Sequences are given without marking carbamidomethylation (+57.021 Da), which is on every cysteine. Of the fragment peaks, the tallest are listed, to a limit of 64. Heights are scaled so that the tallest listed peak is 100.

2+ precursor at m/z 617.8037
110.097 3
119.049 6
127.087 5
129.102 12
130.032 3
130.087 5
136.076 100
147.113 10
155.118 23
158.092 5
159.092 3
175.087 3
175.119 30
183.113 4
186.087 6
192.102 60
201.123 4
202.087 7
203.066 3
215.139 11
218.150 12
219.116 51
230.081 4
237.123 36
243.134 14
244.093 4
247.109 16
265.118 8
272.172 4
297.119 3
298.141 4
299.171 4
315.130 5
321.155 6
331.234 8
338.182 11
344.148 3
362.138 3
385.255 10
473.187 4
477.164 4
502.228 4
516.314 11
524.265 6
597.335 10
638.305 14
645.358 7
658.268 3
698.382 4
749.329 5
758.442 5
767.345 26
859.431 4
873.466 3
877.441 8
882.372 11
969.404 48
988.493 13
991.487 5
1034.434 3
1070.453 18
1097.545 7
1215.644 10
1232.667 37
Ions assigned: 147.113 -> y1; 218.150 -> y2; 331.234 -> y3; 516.314 -> y5; 645.358 -> y6; 758.442 -> y7; 873.466 -> y8; 988.493 -> y9; 247.109 -> b2; 362.138 -> b3; 477.164 -> b4; 129.102 -> y1-H2O; 130.087 -> y1-NH3; 201.123 -> y2-NH3; 183.113 -> b2-CH4SO; 298.141 -> b3-CH4SO; 219.116 -> a2
Hits:
* M(ox)VDDLEGQIAK [99%]
Modified residues: oxidation on M1 | Chemical formula: C51H87N13O20S | Theoretical neutral mass: 1233.5911 Da | Error: +1.4 ppm | Backbone bonds with an ion: 8 of 10 | Order taken from the database: M1-V2, G7-Q8

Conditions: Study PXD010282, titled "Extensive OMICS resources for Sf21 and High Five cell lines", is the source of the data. The study's record names Spodoptera frugiperda and Trichoplusia ni. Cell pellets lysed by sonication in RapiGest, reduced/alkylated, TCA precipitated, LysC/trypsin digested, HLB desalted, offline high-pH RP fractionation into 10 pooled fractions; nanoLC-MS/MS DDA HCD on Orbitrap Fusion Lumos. Sample conditions: strain: Sf21; material: cells; extract: tryptic peptides, high pH reversed-phase prefractionated; method: MaxQuant Andromeda peak list, HCD FTMS. The protein sample was treated with trypsin for digestion. Fragment m/z values are singly charged equivalents where a charge could be assigned, and as recorded otherwise.